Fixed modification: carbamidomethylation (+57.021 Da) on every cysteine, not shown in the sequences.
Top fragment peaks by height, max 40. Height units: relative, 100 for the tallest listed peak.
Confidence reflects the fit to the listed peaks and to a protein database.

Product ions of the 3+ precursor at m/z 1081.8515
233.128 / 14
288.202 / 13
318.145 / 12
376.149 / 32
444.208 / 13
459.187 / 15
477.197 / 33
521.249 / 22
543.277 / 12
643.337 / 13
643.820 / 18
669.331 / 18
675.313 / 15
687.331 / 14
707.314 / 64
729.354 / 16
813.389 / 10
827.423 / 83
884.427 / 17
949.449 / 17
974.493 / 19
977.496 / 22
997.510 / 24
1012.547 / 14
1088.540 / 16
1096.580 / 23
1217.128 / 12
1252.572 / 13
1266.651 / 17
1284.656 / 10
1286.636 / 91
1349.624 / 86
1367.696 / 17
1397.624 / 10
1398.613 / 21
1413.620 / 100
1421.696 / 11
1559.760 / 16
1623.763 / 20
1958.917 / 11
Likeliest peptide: HMSSILGSALVTSPLCDGMPTNFPSPEELR
Match probability: 90%
Formula: C139H223N37O46S3 | Calculated monoisotopic mass: 3242.5410 Da | Mass error: -2.6 ppm | Share of listed intensity explained: 46% | Protein match: Phosphoinositide phospholipase C (PLCD1, A0A671YCM3) | Location: 424-453 | Taxon: Sparus aurata | Precursor neutral mass: 3242.533 Da
Matched peaks: 288.202 is y(2), 643.337 is y(5), 643.820 is y(11)^2+, 669.331 is b(6), 813.389 is b(8), 827.423 is y(7), 884.427 is b(9), 974.493 is y(8), 997.510 is b(10), 1088.540 is y(9), 1096.580 is b(11), 1266.651 is b(13)-18, 1284.656 is b(13), 1286.636 is y(11), 1349.624 is b(26)^2+

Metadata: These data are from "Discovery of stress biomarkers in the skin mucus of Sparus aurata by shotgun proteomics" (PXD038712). Origin (species): Sparus aurata. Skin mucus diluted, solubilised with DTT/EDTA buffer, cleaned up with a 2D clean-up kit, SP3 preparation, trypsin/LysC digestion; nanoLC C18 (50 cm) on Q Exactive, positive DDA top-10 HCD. Recorded for this sample: material: skin mucus; treatment: hypoxia. Digest: trypsin. Which instrument? Q Exactive.